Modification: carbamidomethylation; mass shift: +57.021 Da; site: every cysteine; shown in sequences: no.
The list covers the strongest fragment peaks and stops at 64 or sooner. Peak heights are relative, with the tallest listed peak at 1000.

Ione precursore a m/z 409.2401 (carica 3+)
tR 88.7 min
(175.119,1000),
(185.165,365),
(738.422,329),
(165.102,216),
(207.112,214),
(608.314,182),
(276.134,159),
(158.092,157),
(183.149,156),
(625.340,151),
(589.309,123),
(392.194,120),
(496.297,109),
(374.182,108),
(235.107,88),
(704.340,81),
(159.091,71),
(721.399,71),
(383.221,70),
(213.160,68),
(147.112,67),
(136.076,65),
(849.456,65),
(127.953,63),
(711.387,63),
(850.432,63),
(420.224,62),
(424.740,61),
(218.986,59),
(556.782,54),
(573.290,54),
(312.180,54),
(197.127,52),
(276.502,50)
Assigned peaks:
ion	m/z
y1 +R	175.119
y2 +H	312.180
y3 +A	383.221
y4 +L	496.297
y5 +E	625.340
y6 +L	738.422
b2 +LV	213.160
y1-NH3	158.092
y5-NH3	608.314
y6-NH3	721.399
y7-NH3	849.456
y7-H2O++	424.740
a2	185.165
internal-FQ	276.134
Interpretation: LVFQLELAHR
Confidence: high, 99%
Other contenders: nothing close
PTMs: none
Elemental formula: C57H92N16O14
Theoretical neutral mass: 1224.6979 Da
Backbone bonds with an ion: 7 of 9
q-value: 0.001
Protein: Flagellar brake protein YcgR (ycgR, Q1LAQ0)
Position in protein: 254-263
Observed mass: 1224.698 Da

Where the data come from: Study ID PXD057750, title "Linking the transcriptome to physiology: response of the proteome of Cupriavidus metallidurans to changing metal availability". The biological source of the sample is Cupriavidus metallidurans CH34. Experimental condition: medium: Tris-buffered mineral salt medium with sodium gluconate. Proteins were cut into peptides with trypsin. Fragmentation was carried out by HCD, with Orbitrap Exploris 480 as the instrument.